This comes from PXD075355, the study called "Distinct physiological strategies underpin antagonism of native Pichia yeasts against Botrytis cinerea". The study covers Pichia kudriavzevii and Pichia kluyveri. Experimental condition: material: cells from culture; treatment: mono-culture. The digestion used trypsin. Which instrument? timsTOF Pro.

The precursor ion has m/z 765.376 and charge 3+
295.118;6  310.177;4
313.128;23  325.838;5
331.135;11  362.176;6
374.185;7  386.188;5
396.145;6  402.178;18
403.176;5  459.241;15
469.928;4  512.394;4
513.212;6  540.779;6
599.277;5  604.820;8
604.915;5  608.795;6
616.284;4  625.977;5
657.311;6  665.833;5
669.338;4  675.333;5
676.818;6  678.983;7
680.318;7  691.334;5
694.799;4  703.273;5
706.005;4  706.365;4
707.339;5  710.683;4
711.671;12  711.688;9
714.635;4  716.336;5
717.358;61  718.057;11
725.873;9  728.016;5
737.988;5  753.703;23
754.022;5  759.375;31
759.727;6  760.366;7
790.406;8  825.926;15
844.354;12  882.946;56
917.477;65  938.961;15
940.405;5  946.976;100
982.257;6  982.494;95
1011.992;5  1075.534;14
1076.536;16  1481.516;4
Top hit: GSWAQNAEIEKYPIYAYYK, probability 99%
PTMs: none
Theoretical neutral mass: 2293.1055 Da
Intensity explained: 69%
Protein match: Peptidase A1 domain-containing protein (DAPK24_012890, A0AAV5QZT9)
Position in protein: 35-53
Taxon: Pichia kluyveri
Peak annotations: 946.976 -> y15^2+, 982.494 -> y16^2+, 917.477 -> y7, 717.358 -> y17^3+, 882.946 -> y14^2+, 759.375 -> p-H2O^3+, 313.128 -> b3-H2O, 402.178 -> b4, 459.241 -> y7^2+, 825.926 -> y13^2+, 1075.534 -> y17^2+, 844.354 -> b8, 331.135 -> b3, 604.820 -> y9^2+, 790.406 -> y12^2+, 374.185 -> a4, 680.318 -> b12-H2O^2+, 513.212 -> b5-NH3, 540.779 -> y8^2+, 940.405 -> b9-NH3, 599.277 -> b11-NH3^2+, 707.339 -> y5, 669.338 -> y10^2+, 310.177 -> y2